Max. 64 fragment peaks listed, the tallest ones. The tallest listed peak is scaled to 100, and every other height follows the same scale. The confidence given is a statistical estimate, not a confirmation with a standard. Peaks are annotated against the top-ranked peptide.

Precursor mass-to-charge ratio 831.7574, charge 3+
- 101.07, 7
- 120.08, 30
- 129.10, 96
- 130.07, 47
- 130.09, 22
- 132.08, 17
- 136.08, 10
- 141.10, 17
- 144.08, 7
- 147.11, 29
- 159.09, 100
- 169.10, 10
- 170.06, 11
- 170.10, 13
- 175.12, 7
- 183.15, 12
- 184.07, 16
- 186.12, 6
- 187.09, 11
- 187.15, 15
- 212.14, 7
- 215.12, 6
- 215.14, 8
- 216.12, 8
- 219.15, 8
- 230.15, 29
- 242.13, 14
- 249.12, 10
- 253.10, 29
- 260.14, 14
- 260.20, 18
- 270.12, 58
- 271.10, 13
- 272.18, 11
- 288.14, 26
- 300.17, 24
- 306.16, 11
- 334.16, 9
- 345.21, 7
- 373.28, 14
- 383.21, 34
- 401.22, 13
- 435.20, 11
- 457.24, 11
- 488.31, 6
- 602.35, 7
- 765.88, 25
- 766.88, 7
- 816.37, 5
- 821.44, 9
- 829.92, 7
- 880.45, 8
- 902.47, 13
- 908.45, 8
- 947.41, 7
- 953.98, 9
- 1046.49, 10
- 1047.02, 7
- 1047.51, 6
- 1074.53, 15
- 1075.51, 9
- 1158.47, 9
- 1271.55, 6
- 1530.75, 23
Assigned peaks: y1 +K = 147.11, y2 +L = 260.20, y3 +L = 373.28, y3^2 = 187.15, y4 +D = 488.31, y5 +N = 602.35, y7 +NW = 902.47, y9 +GD = 1074.53, y14 = 1530.75, y14^2 = 765.88, y15^2 +K = 829.92, y16^2 +T = 880.45, y17^2 +F = 953.98, y18^2 +W = 1047.02, b2 +WT = 288.14, b3 +L = 401.22, y1-H2O = 129.10, y1-NH3 = 130.09, b2-H2O = 270.12, b3-H2O = 383.21, a2 = 260.14, internal GK = 186.12, internal TK-H2O = 212.14, internal TL = 215.14, internal TK = 230.15, internal FT = 249.12, internal LW-CO = 272.18, internal LW = 300.17, internal WF-CO = 306.16, internal WF = 334.16, internal WFT = 435.20, internal PSSGK = 457.24, immonium F = 120.08, immonium W = 159.09
Peptide: WTLWFTKPSSGKGDNWNDLLK
Certainty: 99%
Alternatives: -
Modifications: none | Share of listed intensity explained: 68% | Bond coverage: 13 of 20 | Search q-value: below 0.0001 | Taxon: Neurospora crassa | Measured neutral mass: 2492.250 Da | Order not shown by the fragments: W1-T2, P8-K12, G13-D14, N15-W16

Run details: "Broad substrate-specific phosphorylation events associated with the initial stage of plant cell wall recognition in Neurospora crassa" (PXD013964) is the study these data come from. The sample material stems from Neurospora crassa. The sample: strain: FGSC 2489; genotype: wild type; medium: Vogel's salts, pre-grown on 2% sucrose; treatment: D-xylose; dose: 2 mM; time: 2 minute. The protease here was trypsin. Mass spectrometer: Q Exactive.